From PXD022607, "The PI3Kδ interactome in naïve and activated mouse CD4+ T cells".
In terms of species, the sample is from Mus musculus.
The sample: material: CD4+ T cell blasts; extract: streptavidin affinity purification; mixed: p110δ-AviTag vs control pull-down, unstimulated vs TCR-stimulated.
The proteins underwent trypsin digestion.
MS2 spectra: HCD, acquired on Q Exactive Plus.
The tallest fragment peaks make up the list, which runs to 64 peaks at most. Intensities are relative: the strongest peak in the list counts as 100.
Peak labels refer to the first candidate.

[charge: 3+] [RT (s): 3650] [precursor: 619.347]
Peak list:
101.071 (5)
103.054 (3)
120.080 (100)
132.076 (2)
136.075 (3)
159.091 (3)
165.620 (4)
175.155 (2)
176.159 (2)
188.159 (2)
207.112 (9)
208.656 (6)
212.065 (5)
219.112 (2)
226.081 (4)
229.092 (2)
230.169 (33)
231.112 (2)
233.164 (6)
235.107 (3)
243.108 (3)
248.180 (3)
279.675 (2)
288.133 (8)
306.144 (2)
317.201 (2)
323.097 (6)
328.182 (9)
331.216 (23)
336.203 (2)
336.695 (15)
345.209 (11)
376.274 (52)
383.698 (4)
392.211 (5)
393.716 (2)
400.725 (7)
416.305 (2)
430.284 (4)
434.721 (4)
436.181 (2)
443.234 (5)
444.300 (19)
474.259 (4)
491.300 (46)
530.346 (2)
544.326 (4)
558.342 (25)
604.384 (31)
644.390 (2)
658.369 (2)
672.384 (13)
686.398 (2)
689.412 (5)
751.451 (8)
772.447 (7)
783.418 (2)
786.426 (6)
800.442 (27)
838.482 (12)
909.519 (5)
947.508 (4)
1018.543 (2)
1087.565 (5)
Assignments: {"120.080": "immonium F", "376.274": "y1+", "491.300": "y2+", "230.169": "whole tag", "604.384": "y3+", "800.442": "b5+", "558.342": "b3+", "331.216": "b1+", "444.300": "b2+", "672.384": "b4+", "838.482": "y5+", "207.112": "int(SF-CO)", "288.133": "int(FAS-H2O)", "751.451": "y4+", "772.447": "a5+", "909.519": "y6+", "101.071": "immonium Q", "1087.565": "b8-H2O+", "947.508": "b6+", "235.107": "int(SF)", "243.108": "int(NQ)", "1018.543": "b7+", "783.418": "b5-NH3+", "416.305": "a2+", "530.346": "a3+", "229.092": "int(NN)", "219.112": "int(FA)", "306.144": "int(FAS)", "644.390": "a4+"}
Top candidate: (+229.16)-TLNNQFASFIDK(+229.16) (0.99)
PTMs: a TMT 6/10/11-plex tag on the N-terminus and a TMT 6/10/11-plex tag on K12
Molecular formula: C79[13C]8H136N18[15N]2O24
Backbone bonds with an ion: 11 of 11
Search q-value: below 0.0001
Observed mass: 1855.019 Da
Order taken from the database: none